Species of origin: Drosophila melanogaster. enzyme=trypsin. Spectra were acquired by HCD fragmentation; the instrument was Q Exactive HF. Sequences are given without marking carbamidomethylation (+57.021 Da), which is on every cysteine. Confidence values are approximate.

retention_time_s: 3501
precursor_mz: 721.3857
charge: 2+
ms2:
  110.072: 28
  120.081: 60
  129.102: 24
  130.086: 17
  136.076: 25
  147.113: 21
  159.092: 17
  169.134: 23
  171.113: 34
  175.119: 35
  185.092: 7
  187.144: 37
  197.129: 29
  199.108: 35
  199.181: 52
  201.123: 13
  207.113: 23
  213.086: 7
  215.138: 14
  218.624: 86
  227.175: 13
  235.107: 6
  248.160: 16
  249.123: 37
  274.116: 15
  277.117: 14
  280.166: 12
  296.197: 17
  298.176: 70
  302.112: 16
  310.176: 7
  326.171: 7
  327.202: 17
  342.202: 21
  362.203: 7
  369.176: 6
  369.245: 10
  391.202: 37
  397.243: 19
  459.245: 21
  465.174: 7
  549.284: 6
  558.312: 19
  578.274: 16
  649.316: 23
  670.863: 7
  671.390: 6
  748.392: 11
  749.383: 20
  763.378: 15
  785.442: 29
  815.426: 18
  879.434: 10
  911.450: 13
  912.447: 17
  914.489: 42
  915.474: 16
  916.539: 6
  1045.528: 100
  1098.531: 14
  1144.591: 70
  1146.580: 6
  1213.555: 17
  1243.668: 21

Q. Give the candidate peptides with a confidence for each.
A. TPVVMENLVFHR, high

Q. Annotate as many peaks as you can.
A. y8 1045.53; b3 298.18; y9 1144.59; immonium F 120.08; y7 914.49; y1 175.12; b2 199.11; a2 171.11; y6 785.44; int(PV) 197.13; immonium H 110.07; int(PV-CO) 169.13; y10 1243.67; y3 459.25; y4 558.31; b4 397.24; int(NLV) 327.20; int(PVV) 296.20; b3-H2O 280.17; y11^2 670.86; y5 671.39

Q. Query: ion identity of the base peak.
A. Ion y8 is the peak at m/z 1045.528: the last 8 residues (MENLVFHR), charge 1+.

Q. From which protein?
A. Fatty acid synthase (FASN1, B7Z001), residues 1045 to 1056; the same sequence is also encoded elsewhere (other genes: 1).

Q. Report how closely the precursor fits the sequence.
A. m/z calculated: 721.3847. Resulting error: +1.5 ppm.